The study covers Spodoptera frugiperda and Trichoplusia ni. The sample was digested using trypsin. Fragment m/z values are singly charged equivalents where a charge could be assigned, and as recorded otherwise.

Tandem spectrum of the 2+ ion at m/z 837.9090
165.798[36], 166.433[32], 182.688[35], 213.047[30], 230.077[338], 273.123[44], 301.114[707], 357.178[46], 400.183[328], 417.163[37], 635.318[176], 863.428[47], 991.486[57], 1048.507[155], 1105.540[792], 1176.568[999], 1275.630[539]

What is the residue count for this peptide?
Peptide length = 17 residues.

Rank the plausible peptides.
NDAVVAGGGAIDMEISR
Confidence in the match: 99%

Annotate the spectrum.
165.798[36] unknown, 166.433[32] unknown, 182.688[35] unknown, 213.047[30] unknown, 230.077[338] b(2)+, 273.123[44] a(3)+, 301.114[707] b(3)+, 357.178[46] internal-GAID, 400.183[328] b(4)+, 417.163[37] unknown, 635.318[176] y(5)+, 863.428[47] y(7)+, 991.486[57] y(9)+, 1048.507[155] y(10)+, 1105.540[792] y(11)+, 1176.568[999] y(12)+, 1275.630[539] y(13)+

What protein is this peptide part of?
T-complex protein 1 subunit eta (LOC113507248, A0A7E5WZQ1, Trichoplusia ni), residues 402 to 418.

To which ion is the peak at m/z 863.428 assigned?
It is y(7)+ at m/z 863.428: the last 7 residues (IDMEISR), charge 1+.

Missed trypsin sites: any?
Missed sites: 0.